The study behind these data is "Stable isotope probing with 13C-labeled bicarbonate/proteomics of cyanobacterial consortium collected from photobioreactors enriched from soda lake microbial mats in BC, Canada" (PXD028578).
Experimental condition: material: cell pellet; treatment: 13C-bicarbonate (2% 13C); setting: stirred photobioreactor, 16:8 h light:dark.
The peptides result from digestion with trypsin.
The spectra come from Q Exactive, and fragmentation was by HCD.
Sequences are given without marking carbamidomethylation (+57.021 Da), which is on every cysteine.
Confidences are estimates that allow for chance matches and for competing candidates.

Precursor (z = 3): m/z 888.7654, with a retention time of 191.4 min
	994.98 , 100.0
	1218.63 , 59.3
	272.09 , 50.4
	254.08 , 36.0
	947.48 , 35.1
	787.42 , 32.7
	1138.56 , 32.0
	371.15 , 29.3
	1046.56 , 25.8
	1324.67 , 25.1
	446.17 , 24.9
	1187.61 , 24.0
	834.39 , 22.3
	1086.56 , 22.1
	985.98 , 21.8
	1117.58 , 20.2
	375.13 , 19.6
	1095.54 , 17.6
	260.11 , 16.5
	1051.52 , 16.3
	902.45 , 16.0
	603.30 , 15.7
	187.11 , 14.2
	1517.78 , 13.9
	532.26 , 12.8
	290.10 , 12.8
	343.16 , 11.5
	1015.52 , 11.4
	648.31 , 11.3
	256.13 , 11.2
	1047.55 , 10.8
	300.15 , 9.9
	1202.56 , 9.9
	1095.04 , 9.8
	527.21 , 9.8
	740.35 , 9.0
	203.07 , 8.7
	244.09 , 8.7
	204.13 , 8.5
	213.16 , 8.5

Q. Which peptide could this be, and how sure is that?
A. DSSVSSLPSFTTMHTALDALAGHYR 0.99

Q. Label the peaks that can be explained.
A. y18++ (994.98), b3-H2O+ (272.09), y7+ (787.42), y21++ (1138.56), b4-H2O+ (371.15), y12+ (1324.67), y11+ (1187.61), y10+ (1086.56), y18-H2O++ (985.98), y20++ M+1 (1095.54), y19++ (1051.52), y8+ (902.45), y5+ (603.30), SV internal (187.11), y4+ (532.26), b3+ (290.10), y9+ (1015.52), ALD internal (300.15), y20++ (1095.04), b2+ (203.07)

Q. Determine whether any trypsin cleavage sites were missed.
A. There are none.